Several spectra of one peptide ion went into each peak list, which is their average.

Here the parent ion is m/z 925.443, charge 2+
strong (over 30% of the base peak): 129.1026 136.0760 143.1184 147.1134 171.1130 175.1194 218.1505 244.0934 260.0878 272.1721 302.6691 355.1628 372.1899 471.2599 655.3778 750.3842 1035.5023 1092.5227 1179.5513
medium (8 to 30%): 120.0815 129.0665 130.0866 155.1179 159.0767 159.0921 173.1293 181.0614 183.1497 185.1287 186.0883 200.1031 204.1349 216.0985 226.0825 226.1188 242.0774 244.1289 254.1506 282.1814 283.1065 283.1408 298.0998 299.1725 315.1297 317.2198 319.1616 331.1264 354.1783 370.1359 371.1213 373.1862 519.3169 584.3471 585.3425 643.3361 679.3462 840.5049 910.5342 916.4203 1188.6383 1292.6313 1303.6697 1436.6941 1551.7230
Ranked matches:
1. VAQDGSLSGPGMAC(cam)TTVAK	0.99
Modified residues: carbamidomethylation on C14 | Intensity explained: 45% | Cleavages seen: 13 of 18 | Order not fixed by the main ion series: V1-A2, G5-S6, P10-M12
Peak identities: y1-H2O = 129.1026 | y1-NH3 = 130.0866 | a2 = 143.1184 | y1 = 147.1134 | b2 = 171.1130 | y2 = 218.1505 | int. DGS-H2O = 242.0774 | int. DGS = 260.0878 | b3 = 299.1725 | int. AQD = 315.1297 | y3 = 317.2198 | y5 = 519.3169 | y6 = 679.3462 | y7 = 750.3842 | y10 = 1035.5023 | y11 = 1092.5227 | y12 = 1179.5513 | y13 = 1292.6313 | y15 = 1436.6941 | y16 = 1551.7230

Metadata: The sample derives from Escherichia coli. MS/MS fragmentation: HCD.